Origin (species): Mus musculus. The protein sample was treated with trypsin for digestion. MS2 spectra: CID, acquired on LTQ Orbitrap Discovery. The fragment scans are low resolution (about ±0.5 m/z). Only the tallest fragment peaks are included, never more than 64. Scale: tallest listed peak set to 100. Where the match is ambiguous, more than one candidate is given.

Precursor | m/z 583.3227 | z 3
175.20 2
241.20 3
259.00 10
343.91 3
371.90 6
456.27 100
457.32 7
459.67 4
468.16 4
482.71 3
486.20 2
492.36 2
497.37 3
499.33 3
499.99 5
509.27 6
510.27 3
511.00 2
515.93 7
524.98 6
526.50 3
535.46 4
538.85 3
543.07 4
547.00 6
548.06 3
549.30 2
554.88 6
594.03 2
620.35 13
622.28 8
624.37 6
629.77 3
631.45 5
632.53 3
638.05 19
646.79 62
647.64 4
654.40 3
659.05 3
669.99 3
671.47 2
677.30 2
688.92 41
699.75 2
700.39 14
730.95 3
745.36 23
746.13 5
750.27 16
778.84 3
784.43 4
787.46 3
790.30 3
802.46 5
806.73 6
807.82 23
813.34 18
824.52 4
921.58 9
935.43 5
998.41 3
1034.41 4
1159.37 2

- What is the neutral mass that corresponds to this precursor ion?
  Evaluating 3 × (m/z − 1.00728) gives 1746.946 Da.

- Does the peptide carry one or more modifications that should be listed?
  Yes, list carbamidomethylation on the N-terminus.

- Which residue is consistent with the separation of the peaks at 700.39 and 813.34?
  The gap is 112.95, which matches leucine or isoleucine (L/I), residue mass 113.08.

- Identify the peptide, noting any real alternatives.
  [Carbamidomethyl]-SNIHLQGKLEDPAIR, probability 0.85

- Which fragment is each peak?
  175.20 = y1 | 259.00 = b2 | 456.27 = y4 | 457.32 = y4 M+1 | 509.27 = b4 | 524.98 = b9²⁺ | 620.35 = y11²⁺ | 622.28 = b5 | 638.05 = b11-H2O²⁺ | 646.79 = b11²⁺ | 688.92 = y12²⁺ | 700.39 = y6 | 730.95 = b13²⁺ | 745.36 = y13²⁺ | 750.27 = b6 | 787.46 = b14²⁺ | 802.46 = y14²⁺ | 813.34 = y7 | 935.43 = b8 | 998.41 = y9